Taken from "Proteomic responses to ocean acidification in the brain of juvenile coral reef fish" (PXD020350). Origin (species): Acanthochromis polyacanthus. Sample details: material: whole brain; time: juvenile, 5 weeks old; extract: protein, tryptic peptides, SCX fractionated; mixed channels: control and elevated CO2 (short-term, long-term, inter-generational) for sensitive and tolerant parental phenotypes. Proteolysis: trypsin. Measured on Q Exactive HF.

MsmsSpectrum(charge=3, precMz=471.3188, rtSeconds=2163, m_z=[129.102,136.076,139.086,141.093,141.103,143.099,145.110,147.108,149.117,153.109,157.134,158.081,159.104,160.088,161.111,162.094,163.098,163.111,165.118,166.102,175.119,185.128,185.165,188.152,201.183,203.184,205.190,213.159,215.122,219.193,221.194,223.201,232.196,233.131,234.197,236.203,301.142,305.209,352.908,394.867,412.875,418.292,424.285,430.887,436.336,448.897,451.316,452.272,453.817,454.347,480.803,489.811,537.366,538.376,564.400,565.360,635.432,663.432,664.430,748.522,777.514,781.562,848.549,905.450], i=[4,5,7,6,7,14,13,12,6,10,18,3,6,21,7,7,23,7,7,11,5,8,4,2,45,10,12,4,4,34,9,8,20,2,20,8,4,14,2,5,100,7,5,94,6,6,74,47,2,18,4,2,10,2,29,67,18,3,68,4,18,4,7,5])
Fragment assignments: 451.316 is y1, 564.400 is y2, 635.432 is y3, 748.522 is y4, 565.360 is b2, 664.430 is b3, 777.514 is b4, 848.549 is b5, 424.285 is a1, 537.366 is a2, 305.209 is whole tag
Call: [+304.2054]-FLVIALK[+304.2054] (tentative, 50%); alternatively [+304.2054]-FLVLALK[+304.2054] (tentative, 50%)
The sequence fits with Ile and with Leu.
Precursor neutral mass: 1410.935 Da